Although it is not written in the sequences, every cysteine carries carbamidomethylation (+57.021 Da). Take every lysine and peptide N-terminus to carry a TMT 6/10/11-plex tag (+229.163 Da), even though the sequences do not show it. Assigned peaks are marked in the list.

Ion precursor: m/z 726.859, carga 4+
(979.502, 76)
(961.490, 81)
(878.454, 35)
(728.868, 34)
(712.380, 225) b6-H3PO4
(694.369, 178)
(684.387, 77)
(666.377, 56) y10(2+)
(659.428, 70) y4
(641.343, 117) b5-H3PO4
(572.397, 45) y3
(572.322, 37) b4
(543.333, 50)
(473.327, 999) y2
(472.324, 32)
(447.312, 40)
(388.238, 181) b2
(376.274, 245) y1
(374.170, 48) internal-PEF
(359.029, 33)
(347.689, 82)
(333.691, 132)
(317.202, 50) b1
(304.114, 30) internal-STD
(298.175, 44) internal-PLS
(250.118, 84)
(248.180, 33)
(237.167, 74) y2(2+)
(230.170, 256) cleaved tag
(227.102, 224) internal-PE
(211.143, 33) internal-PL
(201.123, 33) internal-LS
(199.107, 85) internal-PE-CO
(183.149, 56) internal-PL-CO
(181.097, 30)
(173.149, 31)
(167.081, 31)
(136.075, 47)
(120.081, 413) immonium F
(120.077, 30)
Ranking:
#1 SAPSS(+79.97)APST(+79.97)PLSTDAPEFLSVPK	uncertain
#2 SAPSS(+79.97)APS(+79.97)TPLSTDAPEFLSVPK	outside chance
#3 SAPSS(+79.97)APSTPLS(+79.97)TDAPEFLSVPK	outside chance
#4 SAPSS(+79.97)APSTPLST(+79.97)DAPEFLSVPK	outside chance
Measured neutral mass: 2903.407 Da

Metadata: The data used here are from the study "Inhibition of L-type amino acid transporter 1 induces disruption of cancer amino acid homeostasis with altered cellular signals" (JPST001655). The sample derives from Homo sapiens. Phosphoproteomics of three human biliary tract cancer cell lines treated briefly with the LAT1 inhibitor JPH203 versus untreated controls. Cells were treated for 15 or 30 minutes to find immediate phosphorylation signaling changes. Conditions of this sample: material: biliary tract cancer cells; strain: KKU-100; time: 15 min; extract: Fe(III)-IMAC phosphopeptide enrichment. Digest: trypsin. These spectra were measured on Q Exactive.